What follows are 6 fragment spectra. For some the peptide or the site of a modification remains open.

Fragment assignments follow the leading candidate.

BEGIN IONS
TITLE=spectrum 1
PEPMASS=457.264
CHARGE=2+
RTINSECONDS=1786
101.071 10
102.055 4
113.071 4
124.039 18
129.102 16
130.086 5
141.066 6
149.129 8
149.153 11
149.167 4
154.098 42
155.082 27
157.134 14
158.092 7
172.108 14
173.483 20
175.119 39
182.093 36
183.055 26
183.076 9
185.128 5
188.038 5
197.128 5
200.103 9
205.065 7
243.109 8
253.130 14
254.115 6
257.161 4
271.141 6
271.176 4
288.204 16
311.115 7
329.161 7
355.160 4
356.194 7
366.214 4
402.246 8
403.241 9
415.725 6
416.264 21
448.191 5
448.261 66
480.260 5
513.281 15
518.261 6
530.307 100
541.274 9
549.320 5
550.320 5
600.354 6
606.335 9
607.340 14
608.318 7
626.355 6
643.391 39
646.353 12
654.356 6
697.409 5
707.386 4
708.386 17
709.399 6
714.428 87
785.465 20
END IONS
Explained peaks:
y1 +R 175.119
y2 +L 288.204
y3 +Q 416.264
y4 +N 530.307
y5 +L 643.391
y6 +A 714.428
y7 +A 785.465
b2 +QA 200.103
b3 +A 271.141
y1-NH3 158.092
y2-NH3 271.176
y4-NH3 513.281
b2-H2O 182.093
b2-NH3 183.076
b3-H2O 253.130
b3-NH3 254.115
b4-H2O 366.214
b5-H2O 480.260
b6-H2O 608.318
a1 101.071
a2 172.108
p-H2O^2 448.261
internal AL-CO 157.134
internal AL 185.128
internal NQ 243.109
internal LNQ 356.194
First choice: QAALNQLR
Estimated confidence: 0.99
Mods: none | Chemical formula: C38H68N14O12 | Species: Mytilus edulis

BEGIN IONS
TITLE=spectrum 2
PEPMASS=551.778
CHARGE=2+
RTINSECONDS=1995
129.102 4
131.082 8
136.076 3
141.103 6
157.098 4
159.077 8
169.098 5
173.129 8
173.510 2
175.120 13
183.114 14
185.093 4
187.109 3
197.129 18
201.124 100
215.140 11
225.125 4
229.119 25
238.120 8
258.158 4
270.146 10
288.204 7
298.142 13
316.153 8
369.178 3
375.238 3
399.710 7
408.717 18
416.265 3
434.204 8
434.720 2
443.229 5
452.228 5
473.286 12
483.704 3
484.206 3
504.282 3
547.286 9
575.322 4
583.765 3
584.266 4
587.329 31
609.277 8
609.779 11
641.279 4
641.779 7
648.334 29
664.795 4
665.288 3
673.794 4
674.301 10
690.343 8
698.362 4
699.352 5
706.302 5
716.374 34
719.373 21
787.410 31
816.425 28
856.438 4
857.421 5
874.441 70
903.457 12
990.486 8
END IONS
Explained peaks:
y1 +R 175.120
y2 +L 288.204
y3 +Q 416.265
y4 +G 473.286
y5 +N 587.329
y6 +E 716.374
y7 +A 787.410
y8 +S 874.441
b2 +DL 229.119
b3 +S 316.153
y6-H2O 698.362
y6-NH3 699.352
y8-H2O 856.438
y8-NH3 857.421
b3-H2O 298.142
b4-H2O 369.178
a2 201.124
internal SA-CO 131.082
internal SA 159.077
First choice: DLSAENGQLR
Estimated confidence: 0.99
Mods: none | Chemical formula: C44H75N15O18 | Species: Mytilus edulis

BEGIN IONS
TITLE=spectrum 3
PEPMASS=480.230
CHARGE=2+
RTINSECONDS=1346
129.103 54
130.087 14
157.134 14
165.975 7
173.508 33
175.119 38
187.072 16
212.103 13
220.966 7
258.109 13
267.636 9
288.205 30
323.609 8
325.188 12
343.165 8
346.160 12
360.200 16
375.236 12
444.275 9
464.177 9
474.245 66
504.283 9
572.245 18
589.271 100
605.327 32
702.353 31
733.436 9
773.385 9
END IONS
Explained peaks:
y1 +R 175.119
y3 +AN 360.200
y4 +N 474.245
y5 +D 589.271
y6 +L 702.353
y7 +A 773.385
b2 +EG 187.072
b3 +A 258.109
y5-NH3 572.245
y6-NH3^2 343.165
First choice: EGALDNANR
Estimated confidence: 0.99
Mods: none | Chemical formula: C37H62N14O16 | Species: Mytilus edulis

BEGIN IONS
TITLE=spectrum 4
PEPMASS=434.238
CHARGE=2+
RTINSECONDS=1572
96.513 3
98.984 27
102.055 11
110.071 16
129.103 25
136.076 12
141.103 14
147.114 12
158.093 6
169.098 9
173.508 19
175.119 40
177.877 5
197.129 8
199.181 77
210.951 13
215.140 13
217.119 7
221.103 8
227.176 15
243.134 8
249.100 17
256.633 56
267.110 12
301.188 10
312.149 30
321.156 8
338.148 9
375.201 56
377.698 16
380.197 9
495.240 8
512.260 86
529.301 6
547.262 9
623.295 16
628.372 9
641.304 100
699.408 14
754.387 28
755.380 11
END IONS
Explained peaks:
y1 +R 175.119
y3 +AE 375.201
y4 +H 512.260
y4^2 256.633
y5 +E 641.304
y5^2 321.156
y6 +L 754.387
y6^2 377.698
b2 +LL 227.176
y1-NH3 158.093
y5-H2O 623.295
y5-H2O^2 312.149
a2 199.181
internal LE-CO 215.140
internal LE 243.134
internal EH-H2O 249.100
internal EH 267.110
internal EHA 338.148
internal LEH 380.197
Imm-E 102.055
Imm-H 110.071
First choice: LLEHAER
Estimated confidence: 0.98
Mods: none | Chemical formula: C37H62N12O12 | Species: Mytilus edulis

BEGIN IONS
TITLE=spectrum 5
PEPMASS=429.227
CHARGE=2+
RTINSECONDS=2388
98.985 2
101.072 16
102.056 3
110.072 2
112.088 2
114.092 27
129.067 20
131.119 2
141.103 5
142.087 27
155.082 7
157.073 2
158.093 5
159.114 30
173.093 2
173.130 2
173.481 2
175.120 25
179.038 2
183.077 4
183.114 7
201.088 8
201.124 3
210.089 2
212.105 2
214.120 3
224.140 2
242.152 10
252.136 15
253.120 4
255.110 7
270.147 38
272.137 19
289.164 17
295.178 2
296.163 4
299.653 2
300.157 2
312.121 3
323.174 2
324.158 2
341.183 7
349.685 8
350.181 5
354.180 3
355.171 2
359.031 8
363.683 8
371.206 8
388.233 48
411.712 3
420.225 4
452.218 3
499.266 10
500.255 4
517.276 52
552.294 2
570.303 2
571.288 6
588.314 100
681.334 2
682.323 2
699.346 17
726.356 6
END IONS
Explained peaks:
y1 +R 175.120
y2 +N 289.164
y3 +V 388.233
y4 +E 517.276
y5 +A 588.314
b1 +[+27.9949]-L 142.087
b2 +Q 270.147
b3 +A 341.183
y1-NH3 158.093
y2-NH3 272.137
y3-NH3 371.206
y4-H2O 499.266
y5-H2O 570.303
y5-NH3 571.288
y6-NH3 699.346
y6-H2O^2 349.685
y6-NH3^2 350.181
b2-H2O 252.136
b2-NH3 253.120
b3-H2O 323.174
b3-NH3 324.158
b4-H2O 452.218
a1 114.092
a2 242.152
p-H2O^2 420.225
internal AE-CO 173.093
internal AE-H2O 183.077
internal AE 201.088
internal VN 214.120
internal AEV 300.157
Imm-Q 101.072
Imm-E 102.056
Imm-R-NH3 112.088
First choice: [+27.9949]-LQAEVNR
Estimated confidence: 0.80

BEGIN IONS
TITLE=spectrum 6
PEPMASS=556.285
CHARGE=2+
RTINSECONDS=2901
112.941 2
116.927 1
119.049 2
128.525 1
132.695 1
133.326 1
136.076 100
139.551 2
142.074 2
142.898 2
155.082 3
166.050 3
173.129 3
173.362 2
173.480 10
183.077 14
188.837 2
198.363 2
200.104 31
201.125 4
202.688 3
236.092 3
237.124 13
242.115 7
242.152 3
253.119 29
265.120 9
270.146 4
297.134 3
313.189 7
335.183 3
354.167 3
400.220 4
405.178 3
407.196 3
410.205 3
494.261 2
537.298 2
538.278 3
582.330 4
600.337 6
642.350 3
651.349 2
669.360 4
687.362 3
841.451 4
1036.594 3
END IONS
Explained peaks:
y2 +YA 253.119
y3 +T 354.167
b2 +AQ 200.104
b3 +L 313.189
b4 +S 400.220
b6 +SL 600.337
y4-H2O 407.196
b2-NH3 183.077
b6-H2O 582.330
b7-H2O 669.360
b9-H2O 841.451
internal LS-CO 173.129
internal LS 201.125
internal TY-CO 237.124
internal QL 242.152
internal TY 265.120
Imm-Y 136.076
First choice: AQLSSLSATYA
Estimated confidence: 0.99
Mods: none | Chemical formula: C48H78N12O18 | Species: Mytilus edulis

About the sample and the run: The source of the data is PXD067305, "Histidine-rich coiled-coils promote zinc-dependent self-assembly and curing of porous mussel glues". This sample is of Mytilus edulis origin. The digest was prepared with trypsin. Source instrument: Orbitrap Fusion.